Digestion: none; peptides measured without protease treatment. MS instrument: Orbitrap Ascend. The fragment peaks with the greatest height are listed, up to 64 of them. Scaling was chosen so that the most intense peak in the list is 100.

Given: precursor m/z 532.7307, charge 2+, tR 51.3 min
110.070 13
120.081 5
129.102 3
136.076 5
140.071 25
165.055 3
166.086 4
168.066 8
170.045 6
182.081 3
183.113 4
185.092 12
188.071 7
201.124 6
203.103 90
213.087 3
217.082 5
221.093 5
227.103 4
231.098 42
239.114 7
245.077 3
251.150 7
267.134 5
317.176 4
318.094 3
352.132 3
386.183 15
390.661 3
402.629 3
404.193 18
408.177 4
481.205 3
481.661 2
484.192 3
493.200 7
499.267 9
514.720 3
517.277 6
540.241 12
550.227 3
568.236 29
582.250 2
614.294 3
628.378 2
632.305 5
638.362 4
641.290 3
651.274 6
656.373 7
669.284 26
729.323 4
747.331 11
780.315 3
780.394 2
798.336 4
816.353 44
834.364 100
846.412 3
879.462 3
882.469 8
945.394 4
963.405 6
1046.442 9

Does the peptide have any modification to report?
No, none to report.

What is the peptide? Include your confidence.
{"TESDDLHTF": "almost certain"}

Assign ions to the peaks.
834.364 = y7+, 203.103 = a2+, 816.353 = y7-H2O+, 231.098 = b2+, 404.193 = y3+, 386.183 = y3-H2O+, 110.070 = imm H, 747.331 = y6+, 499.267 = y4-H2O+, 251.150 = internal-LH, 239.114 = internal-HT, 517.277 = y4+, 963.405 = y8+, 267.134 = y2+, 217.082 = internal-ES, 632.305 = y5+, 120.081 = imm F, 945.394 = y8-H2O+, 166.086 = y1+, 729.323 = y6-H2O+, 780.315 = b7-H2O+, 614.294 = y5-H2O+, 318.094 = internal-SDD, 390.661 = b7-H2O++, 213.087 = b2-H2O+, 481.205 = internal-DDLH

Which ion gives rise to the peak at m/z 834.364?
The m/z 834.364 peak is y7+, meaning the last 7 residues (SDDLHTF), charge 1+.

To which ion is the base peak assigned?
The ion y7+ accounts for m/z 834.364: the last 7 residues (SDDLHTF), charge 1+.